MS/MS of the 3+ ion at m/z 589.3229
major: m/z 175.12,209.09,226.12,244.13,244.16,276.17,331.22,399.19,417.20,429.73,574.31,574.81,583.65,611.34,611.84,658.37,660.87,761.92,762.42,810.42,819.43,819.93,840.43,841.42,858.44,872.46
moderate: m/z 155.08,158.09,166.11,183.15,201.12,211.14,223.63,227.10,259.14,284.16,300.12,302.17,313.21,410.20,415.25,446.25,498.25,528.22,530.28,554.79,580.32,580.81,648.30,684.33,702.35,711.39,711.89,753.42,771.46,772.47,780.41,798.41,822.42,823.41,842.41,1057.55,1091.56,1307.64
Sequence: KDTTVIIHPLSDDRR (firm)
Theoretical neutral mass: 1764.9482 Da | Precursor error: -0.8 ppm | Explained intensity: 69% | Bonds covered: 11 of 14 | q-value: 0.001 | Precursor neutral mass: 1764.947 Da | Order taken from the database: T4-V5, P9-L10, S11-D12
Assigned peaks: 158.09 (y1-17); 166.11 (y2(2+)); 175.12 (y1); 183.15 (int(PL-28)); 201.12 (int(TV)); 211.14 (int(PL)); 223.63 (y3(2+)); 226.12 (b2-18); 227.10 (b2-17); 244.13 (b2); 284.16 (int(TTV-18)); 302.17 (int(TTV)); 313.21 (y2-18); 331.22 (y2); 415.25 (int(TTVI)); 417.20 (int(DTTV)); 429.73 (y7(2+)); 446.25 (y3); 498.25 (y8(2+)); 554.79 (y9(2+)); 583.65 (p-17(3+)); 611.34 (y10(2+)); 611.84 (y10(2+) M+1); 648.30 (y5); 658.37 (b6); 684.33 (int(PLSDDR)); 711.39 (y12(2+)); 711.89 (y12(2+) M+1); 761.92 (y13(2+)); 762.42 (y13(2+) M+1); 771.46 (b7); 810.42 (y14-18(2+)); 819.43 (y14(2+)); 819.93 (y14(2+) M+1); 840.43 (y7-18); 841.42 (y7-17); 858.44 (y7); 1091.56 (y9-17)

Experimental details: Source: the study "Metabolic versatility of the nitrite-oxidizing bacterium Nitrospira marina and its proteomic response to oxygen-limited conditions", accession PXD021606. Sampled organism(s): Nitrospira marina Nb-295. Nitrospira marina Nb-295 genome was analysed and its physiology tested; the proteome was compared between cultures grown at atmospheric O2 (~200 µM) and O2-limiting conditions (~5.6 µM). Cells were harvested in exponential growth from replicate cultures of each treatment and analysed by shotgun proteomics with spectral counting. Experimental condition: strain: Nb-295; material: cells. The protease here was trypsin. MS instrument: Q Exactive.